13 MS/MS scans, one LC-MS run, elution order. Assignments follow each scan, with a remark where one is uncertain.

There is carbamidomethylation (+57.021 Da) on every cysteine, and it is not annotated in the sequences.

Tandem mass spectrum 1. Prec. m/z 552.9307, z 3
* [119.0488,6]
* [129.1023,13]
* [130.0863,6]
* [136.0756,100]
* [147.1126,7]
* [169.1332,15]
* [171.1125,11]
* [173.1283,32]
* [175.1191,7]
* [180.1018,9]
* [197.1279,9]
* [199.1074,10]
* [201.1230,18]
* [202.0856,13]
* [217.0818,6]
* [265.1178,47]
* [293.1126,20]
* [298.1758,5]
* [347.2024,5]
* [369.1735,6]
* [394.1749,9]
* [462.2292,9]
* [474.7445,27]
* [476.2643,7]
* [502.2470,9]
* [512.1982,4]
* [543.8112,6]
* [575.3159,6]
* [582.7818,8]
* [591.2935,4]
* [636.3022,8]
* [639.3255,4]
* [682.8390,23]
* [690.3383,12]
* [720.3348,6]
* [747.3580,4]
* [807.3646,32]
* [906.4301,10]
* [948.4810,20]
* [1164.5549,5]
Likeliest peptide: YESLTDPSKLESCK (very strong, 99%)
PTMs: only the fixed ones; Formula: C70H113N17O27S; Mass error: -0.6 ppm; Explained intensity: 64%; Bonds covered: 8 of 13; Neutral mass: 1655.770 Da; Residues the ladder does not order: T5-D6, P7-K9, L10-E11, S12-C13
Identified fragments: 129.1023 y1-H2O, 130.0863 y1-NH3, 136.0756 Imm-Y, 147.1126 y1, 173.1283 internal-SL-CO, 201.1230 internal-SL, 217.0818 internal-ES, 265.1178 a2, 293.1126 b2, 394.1749 y3, 474.7445 y8++, 582.7818 y10++, 636.3022 y5, 639.3255 y11++, 682.8390 y12++, 747.3580 y13++, 948.4810 y8, 1164.5549 y10
Probable second peptide in the scan: TPVSEDMLGR (2+, m/z 552.77): 175.1191 y1, 199.1074 b2, 298.1758 b3, 476.2643 y4, 591.2935 y5, 720.3348 y6, 807.3646 y7, 906.4301 y8

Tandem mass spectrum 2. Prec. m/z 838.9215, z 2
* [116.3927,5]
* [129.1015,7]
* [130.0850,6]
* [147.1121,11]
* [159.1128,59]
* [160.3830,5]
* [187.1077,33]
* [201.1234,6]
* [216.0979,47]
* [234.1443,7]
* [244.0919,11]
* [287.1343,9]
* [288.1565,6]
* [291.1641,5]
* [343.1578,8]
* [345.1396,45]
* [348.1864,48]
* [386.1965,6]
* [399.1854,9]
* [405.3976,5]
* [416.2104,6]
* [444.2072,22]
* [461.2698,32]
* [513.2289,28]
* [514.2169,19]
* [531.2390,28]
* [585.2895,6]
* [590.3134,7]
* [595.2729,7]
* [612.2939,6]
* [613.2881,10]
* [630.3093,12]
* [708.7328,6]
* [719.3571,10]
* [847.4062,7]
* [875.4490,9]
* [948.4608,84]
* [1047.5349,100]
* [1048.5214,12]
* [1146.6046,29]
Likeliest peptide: SVTNEVVTQEELGGSK (very strong, 99%)
PTMs: none; Formula: C69H117N19O29; Mass error: +1.2 ppm; Explained intensity: 89%; Bonds covered: 13 of 15; Neutral mass: 1675.828 Da; Residues the ladder does not order: S1-V2, N4-E5
Identified fragments: 129.1015 y1-H2O, 130.0850 y1-NH3, 147.1121 y1, 159.1128 a2, 187.1077 b2, 201.1234 internal-VT, 216.0979 internal-TN, 234.1443 y2, 244.0919 internal-NE, 288.1565 b3, 291.1641 y3, 343.1578 internal-NEV, 345.1396 internal-TNE, 348.1864 y4, 444.2072 internal-VTNE, 461.2698 y5, 513.2289 b5-H2O, 514.2169 b5-NH3, 531.2390 b5, 590.3134 y6, 612.2939 b6-H2O, 613.2881 b6-NH3, 630.3093 b6, 719.3571 y7, 847.4062 y8, 948.4608 y9, 1047.5349 y10, 1146.6046 y11

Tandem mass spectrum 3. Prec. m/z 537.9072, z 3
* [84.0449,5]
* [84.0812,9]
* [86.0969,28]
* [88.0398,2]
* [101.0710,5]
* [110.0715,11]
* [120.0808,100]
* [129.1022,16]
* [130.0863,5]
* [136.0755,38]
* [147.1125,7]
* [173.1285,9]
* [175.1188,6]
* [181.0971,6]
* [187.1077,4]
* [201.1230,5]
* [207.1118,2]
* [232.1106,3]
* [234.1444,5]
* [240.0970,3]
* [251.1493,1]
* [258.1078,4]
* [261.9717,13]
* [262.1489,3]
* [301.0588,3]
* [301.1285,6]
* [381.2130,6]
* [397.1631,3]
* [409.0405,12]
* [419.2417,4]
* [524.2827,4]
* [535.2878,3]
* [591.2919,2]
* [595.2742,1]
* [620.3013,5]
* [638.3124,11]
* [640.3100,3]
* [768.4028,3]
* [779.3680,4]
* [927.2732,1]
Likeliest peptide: YCVCHLSTGDMLR (strong, 90%)
PTMs: only the fixed ones; Formula: C66H106N20O21S3; Mass error: -0.4 ppm; Explained intensity: 28%; Bonds covered: 5 of 12; Neutral mass: 1610.700 Da; Residues the ladder does not order: Y1-V3, C4-L6, S7-T8, G9-D10, M11-L12
Identified fragments: 86.0969 Imm-L/I, 88.0398 Imm-D, 110.0715 Imm-H, 136.0755 Imm-Y, 175.1188 y1, 397.1631 internal-VCH, 419.2417 y3, 591.2919 y5, 595.2742 y10++, 779.3680 y7

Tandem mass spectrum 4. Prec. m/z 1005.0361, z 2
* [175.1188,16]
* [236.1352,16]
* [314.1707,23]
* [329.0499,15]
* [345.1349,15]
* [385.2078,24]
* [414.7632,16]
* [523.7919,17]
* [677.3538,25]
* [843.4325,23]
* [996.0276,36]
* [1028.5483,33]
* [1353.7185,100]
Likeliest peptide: VVDALGTPIDGKGPINASER (strong, 90%)
PTMs: none; Formula: C86H145N25O30; Mass error: -0.6 ppm; Explained intensity: 78%; Bonds covered: 6 of 19; Neutral mass: 2008.058 Da; Residues the ladder does not order: V1-D3, L5-T7, P8-D10, G11-K12, G13-E19
Identified fragments: 175.1188 y1, 314.1707 b3, 385.2078 b4, 677.3538 y13++, 843.4325 y8, 996.0276 precursor-H2O++, 1028.5483 y10, 1353.7185 y13

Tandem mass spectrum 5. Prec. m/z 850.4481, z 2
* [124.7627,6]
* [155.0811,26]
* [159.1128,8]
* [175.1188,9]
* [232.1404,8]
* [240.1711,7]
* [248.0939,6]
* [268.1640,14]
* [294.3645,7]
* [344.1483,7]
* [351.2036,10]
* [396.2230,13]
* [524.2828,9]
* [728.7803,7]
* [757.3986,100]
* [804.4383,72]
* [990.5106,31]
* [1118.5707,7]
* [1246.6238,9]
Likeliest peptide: SVPGIQQWPYQAVAR (strong, 90%)
PTMs: none; Formula: C78H118N22O21; Mass error: -1.5 ppm; Explained intensity: 84%; Bonds covered: 6 of 14; Neutral mass: 1698.882 Da; Residues the ladder does not order: S1-V2, P3-I5, P9-A14
Identified fragments: 155.0811 internal-PG, 159.1128 a2, 175.1188 y1, 268.1640 internal-PGI, 396.2230 internal-PGIQ, 524.2828 internal-PGIQQ, 757.3986 y13++, 804.4383 y7, 990.5106 y8, 1118.5707 y9, 1246.6238 y10

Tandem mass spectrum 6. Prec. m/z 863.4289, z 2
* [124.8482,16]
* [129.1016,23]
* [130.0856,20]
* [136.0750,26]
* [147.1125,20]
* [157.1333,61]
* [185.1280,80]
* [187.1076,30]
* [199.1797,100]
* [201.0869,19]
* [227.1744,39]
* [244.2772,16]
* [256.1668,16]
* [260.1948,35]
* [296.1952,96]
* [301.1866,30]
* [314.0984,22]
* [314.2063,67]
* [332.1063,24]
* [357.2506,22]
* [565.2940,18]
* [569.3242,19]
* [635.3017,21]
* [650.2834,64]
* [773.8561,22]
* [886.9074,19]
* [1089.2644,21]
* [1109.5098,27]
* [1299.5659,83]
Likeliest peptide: LISLPECFNSPYGTK (strong, 90%)
PTMs: only the fixed ones; Formula: C78H120N18O24S; Mass error: -0.6 ppm; Explained intensity: 55%; Bonds covered: 5 of 14; Neutral mass: 1724.843 Da; Residues the ladder does not order: P5-S10, P11-T14
Identified fragments: 129.1016 y1-H2O, 130.0856 y1-NH3, 136.0750 Imm-Y, 147.1125 y1, 199.1797 a2, 227.1744 b2, 296.1952 b3-H2O, 314.2063 b3, 565.2940 y5, 635.3017 y6-NH3, 650.2834 y11++, 1299.5659 y11

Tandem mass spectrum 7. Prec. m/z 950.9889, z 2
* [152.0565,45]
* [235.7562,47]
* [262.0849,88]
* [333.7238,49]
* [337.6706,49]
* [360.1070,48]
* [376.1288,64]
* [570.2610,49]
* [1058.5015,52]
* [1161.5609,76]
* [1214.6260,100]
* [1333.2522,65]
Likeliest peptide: TCNVLVALEEQSPEIAK (weak, 60%) / something else (weak, 40%)
Neutral mass: 1899.963 Da
Identified fragments: 262.0849 b2, 376.1288 b3, 570.2610 b5-H2O, 1214.6260 y11

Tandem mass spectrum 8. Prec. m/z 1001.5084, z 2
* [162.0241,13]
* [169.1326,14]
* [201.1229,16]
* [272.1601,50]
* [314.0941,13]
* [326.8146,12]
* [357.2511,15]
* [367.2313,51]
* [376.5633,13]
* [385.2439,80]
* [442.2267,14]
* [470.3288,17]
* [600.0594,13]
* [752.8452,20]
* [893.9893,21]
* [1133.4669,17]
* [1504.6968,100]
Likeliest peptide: ISLALPVGAVMNCADNTGAK (weak, 60%) / something else (weak, 40%)
Neutral mass: 2001.002 Da
Identified fragments: 201.1229 b2, 272.1601 internal-SLA, 357.2511 a4, 367.2313 b4-H2O, 385.2439 b4, 752.8452 y15++, 1504.6968 y15

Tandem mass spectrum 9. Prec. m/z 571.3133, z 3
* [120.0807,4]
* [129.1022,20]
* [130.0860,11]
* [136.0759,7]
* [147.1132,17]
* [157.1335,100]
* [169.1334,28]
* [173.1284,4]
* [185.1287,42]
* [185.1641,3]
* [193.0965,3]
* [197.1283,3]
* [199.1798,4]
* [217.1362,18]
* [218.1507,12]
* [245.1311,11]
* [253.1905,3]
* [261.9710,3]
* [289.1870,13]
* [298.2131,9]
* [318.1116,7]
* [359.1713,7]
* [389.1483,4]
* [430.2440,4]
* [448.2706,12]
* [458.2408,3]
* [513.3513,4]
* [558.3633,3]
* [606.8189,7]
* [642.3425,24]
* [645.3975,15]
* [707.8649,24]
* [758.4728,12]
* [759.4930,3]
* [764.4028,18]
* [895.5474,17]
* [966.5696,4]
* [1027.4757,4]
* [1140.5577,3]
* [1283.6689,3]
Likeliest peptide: AILMADMAHISGLVAAK (very strong, 99%)
PTMs: none; Formula: C75H130N20O21S2; Mass error: +1.2 ppm; Explained intensity: 82%; Bonds covered: 12 of 16; Neutral mass: 1710.918 Da; Residues the ladder does not order: A1-I2, D6-M7, G12-V14
Identified fragments: 129.1022 y1-H2O, 130.0860 y1-NH3, 147.1132 y1, 157.1335 a2, 185.1287 b2, 217.1362 internal-LM-CO, 218.1507 y2, 245.1311 internal-LM, 289.1870 y3, 298.2131 b3, 318.1116 internal-MAD, 389.1483 internal-ADMA, 448.2706 y9++, 558.3633 y6, 606.8189 y12++, 642.3425 y13++, 645.3975 y7, 707.8649 y14++, 758.4728 y8, 764.4028 y15++, 895.5474 y9, 966.5696 y10, 1283.6689 y13

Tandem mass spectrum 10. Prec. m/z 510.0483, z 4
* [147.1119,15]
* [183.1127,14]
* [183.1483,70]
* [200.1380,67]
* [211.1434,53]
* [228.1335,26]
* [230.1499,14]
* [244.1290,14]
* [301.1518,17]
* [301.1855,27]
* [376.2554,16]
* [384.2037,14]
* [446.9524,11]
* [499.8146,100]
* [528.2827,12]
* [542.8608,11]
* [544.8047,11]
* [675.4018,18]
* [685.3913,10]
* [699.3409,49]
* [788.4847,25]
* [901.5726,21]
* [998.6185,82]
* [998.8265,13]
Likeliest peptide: KDGGLGGNLNIPLLADITKK (very strong, 99%)
PTMs: none; Formula: C90H157N25O28; Mass error: +0.5 ppm; Explained intensity: 86%; Bonds covered: 10 of 19; Neutral mass: 2036.164 Da; Residues the ladder does not order: K1-D2, G4-G6, G7-N8, L9-I11, A15-I17, T18-K19
Identified fragments: 147.1119 y1, 183.1483 internal-IP-CO, 200.1380 internal-NL-CO, 211.1434 internal-IP, 228.1335 internal-NL, 230.1499 internal-TK, 244.1290 b2, 301.1518 b3, 376.2554 y3, 446.9524 y12+++, 499.8146 y9++, 528.2827 b6, 675.4018 y6, 699.3409 b8, 788.4847 y7, 901.5726 y8, 998.6185 y9

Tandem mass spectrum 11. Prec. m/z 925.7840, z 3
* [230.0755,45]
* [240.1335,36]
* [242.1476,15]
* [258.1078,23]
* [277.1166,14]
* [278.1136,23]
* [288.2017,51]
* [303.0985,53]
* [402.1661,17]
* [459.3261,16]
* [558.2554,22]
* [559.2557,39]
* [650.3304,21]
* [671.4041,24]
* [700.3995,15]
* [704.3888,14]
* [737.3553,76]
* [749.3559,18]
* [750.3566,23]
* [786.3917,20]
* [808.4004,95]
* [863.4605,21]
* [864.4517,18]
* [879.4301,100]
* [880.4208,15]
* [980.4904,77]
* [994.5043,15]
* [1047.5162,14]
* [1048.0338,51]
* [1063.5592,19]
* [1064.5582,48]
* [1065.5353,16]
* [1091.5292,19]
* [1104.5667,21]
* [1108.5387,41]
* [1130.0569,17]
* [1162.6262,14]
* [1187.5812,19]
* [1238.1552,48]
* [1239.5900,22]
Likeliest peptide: EKLAYVALDFEQEMQTAASSSSLEK (strong, 90%)
PTMs: none; Formula: C120H191N29O44S; Mass error: -0.7 ppm; Explained intensity: 40%; Bonds covered: 8 of 24; Neutral mass: 2774.330 Da; Residues the ladder does not order: E1-V6, A7-E13, S20-K25
Identified fragments: 240.1335 b2-H2O, 650.3304 y6, 704.3888 b6, 737.3553 y7, 808.4004 y8, 879.4301 y9, 980.4904 y10, 1091.5292 y11-NH3, 1108.5387 y11, 1239.5900 y12

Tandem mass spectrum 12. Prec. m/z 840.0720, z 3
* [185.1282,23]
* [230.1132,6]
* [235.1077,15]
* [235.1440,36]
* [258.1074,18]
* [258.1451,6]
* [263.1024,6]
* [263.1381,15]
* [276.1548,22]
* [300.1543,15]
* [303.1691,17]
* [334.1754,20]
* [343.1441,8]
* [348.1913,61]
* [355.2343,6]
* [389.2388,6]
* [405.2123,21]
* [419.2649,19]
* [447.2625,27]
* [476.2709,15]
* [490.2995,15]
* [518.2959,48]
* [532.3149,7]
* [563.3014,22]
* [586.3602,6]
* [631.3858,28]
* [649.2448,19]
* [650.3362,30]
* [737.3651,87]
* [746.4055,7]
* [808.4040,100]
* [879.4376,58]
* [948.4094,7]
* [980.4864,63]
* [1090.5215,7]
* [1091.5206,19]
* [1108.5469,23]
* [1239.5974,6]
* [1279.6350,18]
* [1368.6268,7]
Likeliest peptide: LAYVALDFEQEMQTAASSSSLEK (very strong, 99%)
PTMs: none; Formula: C109H172N26O40S; Mass error: -0.1 ppm; Explained intensity: 90%; Bonds covered: 18 of 22; Neutral mass: 2517.194 Da; Residues the ladder does not order: L1-A2, F8-Q10, E22-K23
Identified fragments: 185.1282 b2, 230.1132 internal-QT, 235.1077 internal-AY, 235.1440 internal-YV-CO, 258.1074 internal-EQ, 258.1451 y2-H2O, 263.1024 internal-DF, 263.1381 internal-YV, 276.1548 y2, 300.1543 internal-ALD, 334.1754 internal-AYV, 348.1913 b3, 389.2388 y3, 405.2123 internal-AYVA, 419.2649 a4, 447.2625 b4, 476.2709 y4, 490.2995 a5, 518.2959 b5, 563.3014 y5, 631.3858 b6, 650.3362 y6, 737.3651 y7, 746.4055 b7, 808.4040 y8, 879.4376 y9, 980.4864 y10, 1091.5206 y11-NH3, 1108.5469 y11, 1239.5974 y12, 1368.6268 y13

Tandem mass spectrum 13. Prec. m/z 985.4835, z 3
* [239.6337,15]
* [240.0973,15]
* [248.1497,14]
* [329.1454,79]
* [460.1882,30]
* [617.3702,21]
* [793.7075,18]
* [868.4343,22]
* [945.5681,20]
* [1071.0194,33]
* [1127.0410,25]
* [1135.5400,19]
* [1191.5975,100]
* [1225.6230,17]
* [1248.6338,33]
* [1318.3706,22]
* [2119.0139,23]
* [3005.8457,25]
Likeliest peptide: VDNMIIQSINLLDQMDKDINTFSMR (weak, 60%) / something else (weak, 40%)
Neutral mass: 2953.429 Da
Identified fragments: 329.1454 b3, 460.1882 b4, 868.4343 y7, 1071.0194 y18++, 1191.5975 y20++

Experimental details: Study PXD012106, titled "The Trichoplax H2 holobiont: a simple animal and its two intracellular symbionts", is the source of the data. The sample comes from Trichoplax sp. H2. Sample details: material: whole animals. Enzyme: trypsin. Instrument = Q Exactive; fragmentation = HCD.